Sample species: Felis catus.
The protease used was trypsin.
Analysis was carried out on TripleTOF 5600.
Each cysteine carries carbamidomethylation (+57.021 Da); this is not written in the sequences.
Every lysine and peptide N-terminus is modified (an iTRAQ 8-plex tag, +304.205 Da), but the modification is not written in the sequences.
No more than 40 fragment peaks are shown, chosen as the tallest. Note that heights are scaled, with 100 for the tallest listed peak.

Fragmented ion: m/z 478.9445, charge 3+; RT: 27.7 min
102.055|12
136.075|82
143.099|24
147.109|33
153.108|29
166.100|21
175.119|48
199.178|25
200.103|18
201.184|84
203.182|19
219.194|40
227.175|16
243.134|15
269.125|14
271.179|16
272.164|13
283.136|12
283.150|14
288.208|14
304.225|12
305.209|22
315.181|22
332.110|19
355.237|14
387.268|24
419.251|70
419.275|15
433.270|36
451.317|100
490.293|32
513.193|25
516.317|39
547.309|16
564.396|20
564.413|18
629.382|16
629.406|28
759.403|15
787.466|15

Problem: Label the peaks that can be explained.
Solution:
419.25 b1
175.12 y1
516.32 y4
490.29 b2
629.41 y5
387.27 y3
271.18 y2-NH3
547.31 b3
787.47 y7
288.21 y2
102.06 Imm-E

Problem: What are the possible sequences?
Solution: NAGTSALEVLR (confidence 99%)

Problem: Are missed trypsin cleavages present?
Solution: There are none.

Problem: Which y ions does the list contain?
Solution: y1, y2, y3, y4, y5 and y7.

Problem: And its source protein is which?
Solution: Voltage-dependent R-type calcium channel subunit alpha (CACNA1E, A0ABI7WIT3), residues 569 to 579.